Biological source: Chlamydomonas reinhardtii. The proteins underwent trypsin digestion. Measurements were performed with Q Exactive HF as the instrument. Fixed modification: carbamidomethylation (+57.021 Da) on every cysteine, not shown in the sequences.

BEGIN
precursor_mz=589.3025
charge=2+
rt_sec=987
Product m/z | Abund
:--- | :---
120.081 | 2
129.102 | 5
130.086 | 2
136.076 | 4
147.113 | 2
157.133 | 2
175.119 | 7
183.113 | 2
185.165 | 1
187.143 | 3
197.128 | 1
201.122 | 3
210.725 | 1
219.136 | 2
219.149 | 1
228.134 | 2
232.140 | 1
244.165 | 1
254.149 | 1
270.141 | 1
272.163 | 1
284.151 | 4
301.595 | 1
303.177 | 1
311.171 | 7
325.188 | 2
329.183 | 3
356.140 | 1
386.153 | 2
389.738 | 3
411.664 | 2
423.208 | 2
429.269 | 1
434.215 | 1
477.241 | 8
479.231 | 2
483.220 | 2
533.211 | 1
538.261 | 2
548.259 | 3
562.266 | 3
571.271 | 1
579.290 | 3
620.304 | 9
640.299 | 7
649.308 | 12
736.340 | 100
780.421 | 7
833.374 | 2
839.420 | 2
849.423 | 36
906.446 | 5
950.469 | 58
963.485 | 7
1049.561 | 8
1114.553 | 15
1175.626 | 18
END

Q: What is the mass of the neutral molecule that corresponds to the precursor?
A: 1176.590 Da, calculated as (m/z − 1.00728) × 2.

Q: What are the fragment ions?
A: y1 at 175.119, y2 at 232.140, y3 at 303.177, y4 at 434.215, y5 at 548.259, y6 at 649.308, y7 at 736.340, y8 at 849.423, y9 at 950.469, b3 at 228.134, b4 at 329.183, b4-H2O at 311.171, int(VT-H2O) at 183.113, int(VT) at 201.122, int(AVT-H2O) at 254.149, int(AVT) at 272.163

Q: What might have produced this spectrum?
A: GAVTISTNMAGR
Probability correct: 0.99
Other candidates: none

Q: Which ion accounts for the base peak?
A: The peak at m/z 736.340 comes from y7, that is, the last 7 residues (STNMAGR), charge 1+.